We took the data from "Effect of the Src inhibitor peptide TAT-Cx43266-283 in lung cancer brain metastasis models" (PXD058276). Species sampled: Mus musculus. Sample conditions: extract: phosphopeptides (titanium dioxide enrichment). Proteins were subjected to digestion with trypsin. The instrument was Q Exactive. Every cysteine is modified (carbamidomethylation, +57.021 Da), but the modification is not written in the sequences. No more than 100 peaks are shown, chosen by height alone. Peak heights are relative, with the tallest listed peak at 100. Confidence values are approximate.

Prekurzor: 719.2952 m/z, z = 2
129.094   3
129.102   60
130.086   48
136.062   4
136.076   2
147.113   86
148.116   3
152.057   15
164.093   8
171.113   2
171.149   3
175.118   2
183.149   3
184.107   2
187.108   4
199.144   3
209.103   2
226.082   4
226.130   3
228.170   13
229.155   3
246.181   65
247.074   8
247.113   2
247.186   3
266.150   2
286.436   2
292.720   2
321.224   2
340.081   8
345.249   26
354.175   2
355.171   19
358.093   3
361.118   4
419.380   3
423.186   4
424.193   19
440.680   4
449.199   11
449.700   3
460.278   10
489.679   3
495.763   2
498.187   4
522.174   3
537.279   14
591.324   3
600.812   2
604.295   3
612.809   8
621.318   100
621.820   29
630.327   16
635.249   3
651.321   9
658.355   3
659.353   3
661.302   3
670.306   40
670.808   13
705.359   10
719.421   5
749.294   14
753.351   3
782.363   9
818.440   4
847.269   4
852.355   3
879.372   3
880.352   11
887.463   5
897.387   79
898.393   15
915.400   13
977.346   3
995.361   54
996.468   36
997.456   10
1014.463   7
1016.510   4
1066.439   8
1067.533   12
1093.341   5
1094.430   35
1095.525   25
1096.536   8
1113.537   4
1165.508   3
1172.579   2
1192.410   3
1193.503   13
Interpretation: S[Phospho]RES[Phospho]LNMDVVK (prob. 0.99)
Formula: C52H94N16O25P2S
Monoisotopic mass: 1436.5772 Da
Precursor error: -0.9 ppm
Intensity explained: 50%
Bond coverage: 7 of 10
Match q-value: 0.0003
Protein match: Kinesin light chain 1 (Klc1, O88447)
Order not shown by the fragments: S1-S4
Annotation: 129.102 is y1-18, 130.086 is y1-17, 147.113 is y1, 148.116 is y1 iso1, 171.149 is int. VV-28, 199.144 is int. VV, 226.130 is b2-98, 228.170 is y2-18, 229.155 is y2-17, 246.181 is y2, 247.074 is int. MD, 247.186 is y2 iso1, 345.249 is y3, 355.171 is b3-98, 361.118 is int. NMD, 460.278 is y4, 498.187 is b8-98^2, 522.174 is b4-98, 635.249 is b5-98, 670.306 is prec-98^2, 670.808 is prec-98^2 iso1, 705.359 is y6, 749.294 is b6-98, 818.440 is y7, 847.269 is b6, 887.463 is y8-98, 995.361 is b8-98, 1016.510 is y9-98, 1093.341 is b8, 1094.430 is b9-98, 1192.410 is b9, 1193.503 is b10-98